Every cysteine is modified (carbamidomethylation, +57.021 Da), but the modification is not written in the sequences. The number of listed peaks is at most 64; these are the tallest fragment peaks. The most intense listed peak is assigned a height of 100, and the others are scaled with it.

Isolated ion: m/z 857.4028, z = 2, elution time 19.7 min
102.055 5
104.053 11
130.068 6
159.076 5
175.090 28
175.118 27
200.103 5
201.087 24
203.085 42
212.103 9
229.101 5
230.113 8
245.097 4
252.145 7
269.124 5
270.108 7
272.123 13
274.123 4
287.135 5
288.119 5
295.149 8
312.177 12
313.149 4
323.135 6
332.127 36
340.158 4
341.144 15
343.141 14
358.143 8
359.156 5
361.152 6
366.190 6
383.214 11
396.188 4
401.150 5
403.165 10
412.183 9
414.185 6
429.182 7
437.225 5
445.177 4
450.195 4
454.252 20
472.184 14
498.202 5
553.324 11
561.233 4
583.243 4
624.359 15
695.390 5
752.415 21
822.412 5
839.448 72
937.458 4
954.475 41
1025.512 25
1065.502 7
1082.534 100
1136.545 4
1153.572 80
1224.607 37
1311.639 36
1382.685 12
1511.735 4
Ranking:
1) MAEASAAGADSGAAVAAHR [99%]
Modifications: none
Elemental formula: C68H112N24O26S
Share of listed intensity explained: 84%
Bonds covered: 17 of 18
Ion assignments: 175.118: y1+, 312.177: y2+, 383.214: y3+, 454.252: y4+, 553.324: y5+, 624.359: y6+, 695.390: y7+, 752.415: y8+, 839.448: y9+, 954.475: y10+, 1025.512: y11+, 1082.534: y12+, 1153.572: y13+, 1224.607: y14+, 1311.639: y15+, 1382.685: y16+, 203.085: b2+, 332.127: b3+, 403.165: b4+, 561.233: b6+, 295.149: y2-NH3+, 366.190: y3-NH3+, 437.225: y4-NH3+, 1065.502: y12-NH3+, 1136.545: y13-NH3+, 472.184: b5-H2O+, 175.090: a2+, 159.076: internal-AS, 200.103: internal-AAG, 201.087: internal-AE, 212.103: internal-ASA-H2O, 230.113: internal-ASA, 270.108: internal-EAS-H2O, 272.123: internal-AEA, 287.135: internal-SAAG, 288.119: internal-EAS, 359.156: internal-AEAS, 102.055: imm. E, 104.053: imm. M

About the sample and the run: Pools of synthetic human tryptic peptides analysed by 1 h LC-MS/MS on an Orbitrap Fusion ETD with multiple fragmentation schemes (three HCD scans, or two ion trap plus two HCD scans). The data were collected using HCD fragmentation. No biological sample was used; the peptides were synthesised.